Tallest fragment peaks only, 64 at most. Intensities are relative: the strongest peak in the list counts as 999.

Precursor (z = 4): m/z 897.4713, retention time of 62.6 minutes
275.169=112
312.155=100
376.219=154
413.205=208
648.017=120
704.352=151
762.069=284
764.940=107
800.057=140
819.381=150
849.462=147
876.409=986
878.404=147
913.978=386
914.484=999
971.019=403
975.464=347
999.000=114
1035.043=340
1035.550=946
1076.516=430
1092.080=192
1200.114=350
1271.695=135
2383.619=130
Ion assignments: y3 +AGK 275.169; y4 +T 376.219; y8 704.352; y9 +D 819.381; y10 +G 876.409; y11 +V 975.464; y12 +T 1076.516; b16^2 849.462; b17^2 +E 913.978; b19^2 +LE 1035.043
Ranked matches: {"TLEKPLIDRPDGPPPAELEITDITVGDGAEATAGK": "highly likely, 90%"}
PTMs: none
Formula: C156H256N40O56
Calculated mass: 3585.8414 Da
Matched intensity: 42%
Backbone bonds with an ion: 10 of 34
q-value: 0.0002

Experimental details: This sample is of Amycolatopsis mediterranei S699 origin. Sample conditions: material: cells. Digestion of the proteins employed trypsin. The experiment used Q Exactive as its mass spectrometer.